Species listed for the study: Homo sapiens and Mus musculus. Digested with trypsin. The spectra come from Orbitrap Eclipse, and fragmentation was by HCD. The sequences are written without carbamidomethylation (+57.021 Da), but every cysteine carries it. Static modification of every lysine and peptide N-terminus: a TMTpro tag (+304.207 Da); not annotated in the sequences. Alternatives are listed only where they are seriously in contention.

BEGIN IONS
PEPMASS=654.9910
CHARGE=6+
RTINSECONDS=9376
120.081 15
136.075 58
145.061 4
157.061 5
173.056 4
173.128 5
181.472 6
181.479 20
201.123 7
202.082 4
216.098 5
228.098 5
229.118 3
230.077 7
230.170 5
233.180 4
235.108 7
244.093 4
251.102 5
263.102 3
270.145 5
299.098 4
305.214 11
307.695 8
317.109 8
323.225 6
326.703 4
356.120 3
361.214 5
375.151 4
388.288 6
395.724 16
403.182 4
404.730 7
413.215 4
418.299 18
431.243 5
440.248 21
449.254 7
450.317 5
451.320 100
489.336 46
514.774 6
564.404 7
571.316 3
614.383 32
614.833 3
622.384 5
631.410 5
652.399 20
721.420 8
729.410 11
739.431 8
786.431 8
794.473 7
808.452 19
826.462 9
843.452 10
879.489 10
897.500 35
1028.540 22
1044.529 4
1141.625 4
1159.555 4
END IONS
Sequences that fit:
  LAYSSAMLSSAESSLDFSQSSSLLNGGSGGDYK, probability 90%
Mods: only the fixed ones | Molecular formula: C156[13C]14H268N38[15N]4O61S | Calculated mass: 3923.9232 Da | Matched intensity: 74% | Cleavages seen: 14 of 32 | Protein: Neurofilament medium polypeptide (Nefm, P08553) | Neutral mass: 3923.902 Da
Explained peaks: 120.08 = immonium F, 136.08 = immonium Y, 145.06 = internal GS, 173.06 = internal GD, 173.13 = internal LS-CO, 201.12 = internal LS, 202.08 = internal GGS, 216.10 = internal SQ, 229.12 = internal LD, 230.08 = internal GGD, 235.11 = internal AY, 251.10 = internal YS, 263.10 = internal DF, 305.21 = cleaved tag, 307.70 = y2++, 317.11 = internal SGGD, 375.15 = internal SSAE, 403.18 = internal SSLD, 418.30 = b1+, 451.32 = y1+, 489.34 = b2+, 614.38 = y2+, 652.40 = b3+, 721.42 = b4-H2O+, 729.41 = y3+, 739.43 = b4+, 786.43 = y4+, 808.45 = b5-H2O+, 826.46 = b5+, 843.45 = y5+, 879.49 = b6-H2O+, 897.50 = b6+, 1028.54 = b7+, 1044.53 = y8+, 1141.63 = b8+